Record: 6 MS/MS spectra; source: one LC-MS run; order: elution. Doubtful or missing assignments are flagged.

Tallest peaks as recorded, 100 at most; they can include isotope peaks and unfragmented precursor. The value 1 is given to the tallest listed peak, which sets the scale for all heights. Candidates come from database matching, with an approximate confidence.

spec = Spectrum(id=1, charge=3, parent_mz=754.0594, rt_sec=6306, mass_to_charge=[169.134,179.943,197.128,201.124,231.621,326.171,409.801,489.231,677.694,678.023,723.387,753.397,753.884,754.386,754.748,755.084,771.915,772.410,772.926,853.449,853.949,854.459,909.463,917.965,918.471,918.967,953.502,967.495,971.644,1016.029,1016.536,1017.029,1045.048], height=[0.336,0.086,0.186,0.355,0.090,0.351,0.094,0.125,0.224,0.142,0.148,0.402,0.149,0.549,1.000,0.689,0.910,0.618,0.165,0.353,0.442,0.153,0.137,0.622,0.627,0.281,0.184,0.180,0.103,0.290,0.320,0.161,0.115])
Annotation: 169.13 is int(VP-CO), 197.13 is int(VP), 201.12 is a2, 326.17 is b3, 489.23 is int(PVEY), 723.39 is y14++, 771.92 is y15++, 772.41 is y15++ 13C, 853.45 is y16++, 853.95 is y16++ 13C, 909.46 is y17-NH3++, 917.97 is y17++, 918.47 is y17++ 13C, 918.97 is y17++ 13C2, 967.50 is y18++, 1016.03 is y19++, 1016.54 is y19++ 13C, 1017.03 is y19++ 13C2
Plausible peptides:
#1 EVPVEYPGTIVAGDRAEISTR with an M+1 precursor [probable, 90%]
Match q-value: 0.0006
Species: Aquifex aeolicus
Stretches of unproven order: E1-V2, G8-R21

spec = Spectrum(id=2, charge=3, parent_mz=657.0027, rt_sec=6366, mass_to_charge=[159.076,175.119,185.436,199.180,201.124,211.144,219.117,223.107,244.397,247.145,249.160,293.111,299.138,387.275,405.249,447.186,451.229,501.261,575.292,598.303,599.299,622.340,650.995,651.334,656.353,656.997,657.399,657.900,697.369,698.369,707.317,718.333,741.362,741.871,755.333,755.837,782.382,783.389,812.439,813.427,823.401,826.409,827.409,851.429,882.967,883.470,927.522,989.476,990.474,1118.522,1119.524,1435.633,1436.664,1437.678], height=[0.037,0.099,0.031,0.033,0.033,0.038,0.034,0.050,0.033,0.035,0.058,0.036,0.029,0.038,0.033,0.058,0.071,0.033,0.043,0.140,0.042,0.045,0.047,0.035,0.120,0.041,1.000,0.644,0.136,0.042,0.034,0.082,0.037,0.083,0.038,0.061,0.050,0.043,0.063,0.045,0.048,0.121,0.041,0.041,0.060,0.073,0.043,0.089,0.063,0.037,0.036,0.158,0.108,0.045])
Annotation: 175.12 is y1, 247.15 is int(VF), 405.25 is b3, 447.19 is int(PGYE), 451.23 is y3, 598.30 is y4, 651.00 is precursor-NH3+++, 651.33 is precursor-NH3+++ 13C, 697.37 is y5, 698.37 is y5 13C, 718.33 is y11++, 782.38 is y12++, 826.41 is y6, 827.41 is y6 13C, 989.48 is y7, 990.47 is y7 13C, 1118.52 is y8, 1119.52 is y8 13C, 1435.63 is y11
Plausible peptides:
#1 KYIKPGYEYEVFFER with an M+1 precursor [secure, 99%]
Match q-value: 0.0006
Species: Aquifex aeolicus
Stretches of unproven order: K1-I3, P5-Y7, F13-E14

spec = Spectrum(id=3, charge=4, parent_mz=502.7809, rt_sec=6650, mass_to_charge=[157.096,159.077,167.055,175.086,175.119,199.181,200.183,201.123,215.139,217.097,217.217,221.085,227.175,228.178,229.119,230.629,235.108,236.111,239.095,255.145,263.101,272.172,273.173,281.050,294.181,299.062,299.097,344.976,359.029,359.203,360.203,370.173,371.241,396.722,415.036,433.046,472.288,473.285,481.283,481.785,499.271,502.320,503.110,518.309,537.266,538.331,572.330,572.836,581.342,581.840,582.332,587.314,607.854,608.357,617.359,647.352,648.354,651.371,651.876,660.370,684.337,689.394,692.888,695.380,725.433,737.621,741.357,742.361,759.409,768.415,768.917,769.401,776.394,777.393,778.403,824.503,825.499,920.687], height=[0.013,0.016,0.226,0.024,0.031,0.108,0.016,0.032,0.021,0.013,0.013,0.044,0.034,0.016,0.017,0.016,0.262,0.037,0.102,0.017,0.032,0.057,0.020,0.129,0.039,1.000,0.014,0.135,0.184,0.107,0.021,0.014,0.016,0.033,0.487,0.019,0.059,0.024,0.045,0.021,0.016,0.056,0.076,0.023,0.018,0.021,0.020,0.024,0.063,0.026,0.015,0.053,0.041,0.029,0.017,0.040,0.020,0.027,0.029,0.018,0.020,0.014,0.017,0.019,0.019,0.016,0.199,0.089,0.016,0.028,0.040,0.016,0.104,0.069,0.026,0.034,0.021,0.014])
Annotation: 175.12 is y1, 255.15 is y2-NH3, 272.17 is y2, 273.17 is y2 13C, 359.20 is y3, 360.20 is y3 13C, 472.29 is y4, 481.28 is b9++, 481.79 is b9++ 13C, 572.33 is b11-H2O++, 572.84 is b11-NH3++, 581.34 is b11++, 581.84 is b11++ 13C, 587.31 is y5, 607.85 is b12-H2O++, 608.36 is b12-H2O++ 13C, 651.37 is b13-H2O++, 651.88 is b13-H2O++ 13C, 660.37 is b13++, 725.43 is b7, 759.41 is b15-H2O++, 768.42 is b15++, 768.92 is b15++ 13C, 824.50 is b8
Plausible peptides:
#1 GRDIGLIVHLSASTDLSPR with an M+1 precursor [secure, 99%]
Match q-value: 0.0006
Species: Aquifex aeolicus
Stretches of unproven order: G1-I7, L10-S11, A12-S13

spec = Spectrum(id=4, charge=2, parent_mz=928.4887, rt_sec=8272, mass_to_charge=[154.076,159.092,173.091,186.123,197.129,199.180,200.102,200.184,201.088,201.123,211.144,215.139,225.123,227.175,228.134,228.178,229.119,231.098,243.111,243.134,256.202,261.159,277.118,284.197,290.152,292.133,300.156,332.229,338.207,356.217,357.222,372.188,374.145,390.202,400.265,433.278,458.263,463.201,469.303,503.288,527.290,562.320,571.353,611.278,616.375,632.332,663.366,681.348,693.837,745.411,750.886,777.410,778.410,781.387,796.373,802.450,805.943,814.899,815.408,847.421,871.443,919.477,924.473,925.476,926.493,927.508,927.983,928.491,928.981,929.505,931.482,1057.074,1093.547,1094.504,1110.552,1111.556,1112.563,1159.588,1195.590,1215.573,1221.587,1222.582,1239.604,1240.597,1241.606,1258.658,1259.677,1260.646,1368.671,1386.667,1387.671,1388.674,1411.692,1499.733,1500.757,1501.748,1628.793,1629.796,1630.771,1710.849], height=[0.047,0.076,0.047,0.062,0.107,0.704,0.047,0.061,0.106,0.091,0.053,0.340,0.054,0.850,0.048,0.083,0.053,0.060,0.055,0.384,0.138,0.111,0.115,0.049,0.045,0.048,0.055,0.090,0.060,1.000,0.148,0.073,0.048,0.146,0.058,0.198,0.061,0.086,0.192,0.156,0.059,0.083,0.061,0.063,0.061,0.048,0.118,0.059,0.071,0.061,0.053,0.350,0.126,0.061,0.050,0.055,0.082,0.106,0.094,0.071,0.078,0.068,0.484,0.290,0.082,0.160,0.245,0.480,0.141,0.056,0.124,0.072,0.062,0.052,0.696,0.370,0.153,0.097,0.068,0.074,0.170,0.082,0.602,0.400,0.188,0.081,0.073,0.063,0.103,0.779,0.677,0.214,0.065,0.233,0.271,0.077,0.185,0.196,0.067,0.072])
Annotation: 159.09 is W immonium, 186.12 is int(GK), 199.18 is a2, 200.18 is a2 13C, 215.14 is int(LE-CO), 225.12 is int(LE-H2O), 227.18 is b2, 228.18 is b2 13C, 231.10 is int(TE), 243.13 is int(LE), 261.16 is int(LF), 277.12 is int(FE), 332.23 is y3, 338.21 is b3-H2O, 356.22 is b3, 357.22 is b3 13C, 390.20 is int(ELF), 433.28 is y4, 469.30 is b4, 503.29 is int(LELF), 562.32 is y5, 616.38 is b5, 663.37 is y6, 693.84 is y11++, 745.41 is b6, 777.41 is y7, 778.41 is y7 13C, 814.90 is y13++, 815.41 is y13++ 13C, 871.44 is y14++, 919.48 is precursor-NH3++, 924.47 is y8, 925.48 is y8 13C, 927.98 is precursor++, 928.49 is precursor++ 13C, 931.48 is b7, 1110.55 is y9, 1111.56 is y9 13C, 1112.56 is y9 13C2, 1221.59 is y10-H2O, 1222.58 is y10-H2O 13C, 1239.60 is y10, 1386.67 is y11, 1387.67 is y11 13C, 1388.67 is y11 13C2, 1628.79 is y13, 1629.80 is y13 13C
Plausible peptides:
#1 LLELFEWFNTETGKK with an M+1 precursor [secure, 99%]
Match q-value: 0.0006
Species: Aquifex aeolicus
Stretches of unproven order: G13-K15

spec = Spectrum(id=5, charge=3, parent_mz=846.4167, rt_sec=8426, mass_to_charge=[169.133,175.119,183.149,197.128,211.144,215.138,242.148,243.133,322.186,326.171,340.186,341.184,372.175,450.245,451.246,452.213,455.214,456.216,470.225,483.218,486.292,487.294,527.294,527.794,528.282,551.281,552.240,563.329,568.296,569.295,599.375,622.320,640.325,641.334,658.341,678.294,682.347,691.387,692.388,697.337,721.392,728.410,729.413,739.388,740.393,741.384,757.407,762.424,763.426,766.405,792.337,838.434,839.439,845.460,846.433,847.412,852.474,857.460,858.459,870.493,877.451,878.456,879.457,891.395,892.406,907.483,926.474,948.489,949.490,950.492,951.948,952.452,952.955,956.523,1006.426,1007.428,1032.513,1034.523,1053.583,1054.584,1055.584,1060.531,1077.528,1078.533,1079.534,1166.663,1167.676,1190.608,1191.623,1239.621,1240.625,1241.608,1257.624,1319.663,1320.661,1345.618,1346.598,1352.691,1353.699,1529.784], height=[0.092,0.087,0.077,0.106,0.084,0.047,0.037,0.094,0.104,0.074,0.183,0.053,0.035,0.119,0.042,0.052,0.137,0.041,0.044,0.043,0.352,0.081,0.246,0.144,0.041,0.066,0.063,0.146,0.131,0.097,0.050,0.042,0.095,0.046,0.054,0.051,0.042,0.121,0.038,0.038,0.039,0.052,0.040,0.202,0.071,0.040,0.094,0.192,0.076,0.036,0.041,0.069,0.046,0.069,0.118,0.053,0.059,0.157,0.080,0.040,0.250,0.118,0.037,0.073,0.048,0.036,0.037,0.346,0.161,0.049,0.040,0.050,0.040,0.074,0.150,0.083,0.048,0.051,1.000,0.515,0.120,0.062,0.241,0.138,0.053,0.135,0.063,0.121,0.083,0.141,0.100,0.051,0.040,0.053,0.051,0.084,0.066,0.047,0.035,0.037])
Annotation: 175.12 is y1, 322.19 is y2, 326.17 is int(DPL), 340.19 is int(PLE), 372.18 is int(ELE), 450.25 is y3, 451.25 is y3 13C, 455.21 is int(DPLE), 456.22 is int(DPLE) 13C, 563.33 is y4, 678.29 is b6, 691.39 is y5, 692.39 is y5 13C, 762.42 is y6, 763.43 is y6 13C, 792.34 is b7, 877.45 is y7, 878.46 is y7 13C, 879.46 is y7 13C2, 891.40 is b8, 892.41 is b8 13C, 948.49 is y8, 949.49 is y8 13C, 950.49 is y8 13C2, 1006.43 is b9, 1007.43 is b9 13C, 1077.53 is y9, 1078.53 is y9 13C, 1079.53 is y9 13C2, 1190.61 is y10, 1319.66 is y11, 1320.66 is y11 13C, 1345.62 is b12, 1529.78 is y13
Plausible peptides:
#1 FAC[+57.0215]EGLNVDPLELEADAQIQFR with an M+2 precursor [secure, 99%]
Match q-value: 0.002
Species: Aquifex aeolicus
Stretches of unproven order: F1-L6, P10-L11

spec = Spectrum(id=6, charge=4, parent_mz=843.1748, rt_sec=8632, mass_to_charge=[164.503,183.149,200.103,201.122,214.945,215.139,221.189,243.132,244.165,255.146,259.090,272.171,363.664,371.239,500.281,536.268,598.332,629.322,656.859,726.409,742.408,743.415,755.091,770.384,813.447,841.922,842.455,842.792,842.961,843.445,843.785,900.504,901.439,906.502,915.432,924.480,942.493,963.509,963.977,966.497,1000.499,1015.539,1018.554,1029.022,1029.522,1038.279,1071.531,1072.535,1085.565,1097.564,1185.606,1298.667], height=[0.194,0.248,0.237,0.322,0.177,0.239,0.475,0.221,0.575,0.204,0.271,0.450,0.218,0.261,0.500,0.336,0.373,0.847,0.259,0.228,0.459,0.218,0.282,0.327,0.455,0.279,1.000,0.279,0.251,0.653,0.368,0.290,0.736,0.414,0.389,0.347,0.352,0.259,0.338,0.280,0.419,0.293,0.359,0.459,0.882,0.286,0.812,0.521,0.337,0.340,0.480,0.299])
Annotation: 183.15 is a2, 201.12 is int(IS), 215.14 is int(Q[+0.9840]L-CO), 243.13 is int(Q[+0.9840]L), 255.15 is y2-NH3, 272.17 is y2, 371.24 is y3, 500.28 is y4, 536.27 is y9++, 629.32 is y5, 656.86 is y11++, 742.41 is y6, 743.42 is y6 13C, 770.38 is b8, 813.45 is y7, 901.44 is b9, 924.48 is y8-H2O, 942.49 is y8, 963.51 is y17++, 1000.50 is b10, 1029.02 is y18++, 1029.52 is y18++ 13C, 1071.53 is b11, 1072.54 is b11 13C, 1085.57 is y19++, 1185.61 is y21++
Plausible peptides:
#1 IPGGMISNMVAQ[+0.9840]LMEANALDKIEEALEEVPR [uncertain, 40%]
#2 IPGGMISNMVAQLMEAN[+0.9840]ALDKIEEALEEVPR [outside chance, 35%]
#3 IPGGMISNMVAQLMEANALDKIEEALEEVPR with an M+1 precursor [outside chance, 5%]
#4 IPGGMISN[+0.9840]MVAQLMEANALDKIEEALEEVPR [outside chance, 5%]
The extra dalton could be deamidation or an isotope peak.
Species: Aquifex aeolicus

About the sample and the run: Biological source: Aquifex aeolicus. Sample details: strain: VF5; material: cells; medium: SME mineral medium with H2/CO2 and thiosulfate; time: late exponential phase; extract: soluble fraction. The protease here was trypsin. MS2 spectra: HCD, acquired on Q Exactive.